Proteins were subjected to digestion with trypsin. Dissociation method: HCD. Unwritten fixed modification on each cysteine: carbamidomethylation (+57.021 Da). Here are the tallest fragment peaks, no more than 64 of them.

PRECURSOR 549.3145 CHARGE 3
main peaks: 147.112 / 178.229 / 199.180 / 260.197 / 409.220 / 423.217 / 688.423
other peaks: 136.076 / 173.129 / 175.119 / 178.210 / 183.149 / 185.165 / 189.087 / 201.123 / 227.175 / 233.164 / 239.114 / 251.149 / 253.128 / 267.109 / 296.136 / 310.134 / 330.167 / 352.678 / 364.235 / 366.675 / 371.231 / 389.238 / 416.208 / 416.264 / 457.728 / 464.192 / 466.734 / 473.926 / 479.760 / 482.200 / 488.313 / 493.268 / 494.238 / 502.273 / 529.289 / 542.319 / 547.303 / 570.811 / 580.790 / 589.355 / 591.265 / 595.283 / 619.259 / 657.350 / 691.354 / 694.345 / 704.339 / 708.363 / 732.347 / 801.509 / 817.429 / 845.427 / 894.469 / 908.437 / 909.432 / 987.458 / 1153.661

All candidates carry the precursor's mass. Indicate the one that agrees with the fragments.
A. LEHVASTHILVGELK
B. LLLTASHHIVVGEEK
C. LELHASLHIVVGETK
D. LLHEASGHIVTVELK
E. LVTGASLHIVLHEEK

Best fit: D
Matched b and y ions stand at 3 for A, 2 for B, 3 for C, 16 for D and 3 for E.

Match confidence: firm
Peak assignments: y1+ at 147.112, a2+ at 199.180, b2+ at 227.175, y2+ at 260.197, int TVE at 330.167, b3+ at 364.235, y3-H2O+ at 371.231, y3+ at 389.238, b8++ at 423.217, y13+++ at 473.926, b9++ at 479.760, y4+ at 488.313, b4+ at 493.268, b10++ at 529.289, b11-H2O++ at 570.811, y5+ at 589.355, y6+ at 688.423, b7+ at 708.363, y7+ at 801.509, a8+ at 817.429, b8+ at 845.427, y11+ at 1153.661